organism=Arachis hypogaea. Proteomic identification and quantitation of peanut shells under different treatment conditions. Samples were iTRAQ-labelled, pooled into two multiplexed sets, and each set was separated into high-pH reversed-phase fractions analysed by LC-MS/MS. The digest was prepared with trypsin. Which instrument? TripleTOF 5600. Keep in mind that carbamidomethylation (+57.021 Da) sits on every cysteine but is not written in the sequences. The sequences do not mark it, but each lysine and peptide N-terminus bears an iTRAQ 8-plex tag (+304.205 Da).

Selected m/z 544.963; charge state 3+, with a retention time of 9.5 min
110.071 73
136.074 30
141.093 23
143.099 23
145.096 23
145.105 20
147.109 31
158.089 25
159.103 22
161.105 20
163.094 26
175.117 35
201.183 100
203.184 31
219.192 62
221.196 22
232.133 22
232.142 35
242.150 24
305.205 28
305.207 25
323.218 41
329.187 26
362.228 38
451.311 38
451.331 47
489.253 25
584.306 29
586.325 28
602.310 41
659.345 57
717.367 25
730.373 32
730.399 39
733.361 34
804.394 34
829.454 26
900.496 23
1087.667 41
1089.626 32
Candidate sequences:
- HSGM[Oxidation]AVAGLAADGR (good, 90%)
Modifications: oxidation on M4 | Chemical formula: C60[13C]7H113N22[15N]O22S | Theoretical neutral mass: 1631.8356 Da | Backbone bonds with an ion: 7 of 13 | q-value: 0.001
Peak assignments: {"175.117": "y1", "232.142": "y2", "659.345": "y7", "730.373": "y8", "829.454": "y9", "900.496": "y10", "586.325": "b3", "733.361": "b4", "804.394": "b5", "584.306": "y6-H2O", "242.150": "AVA internal", "110.071": "H immonium"}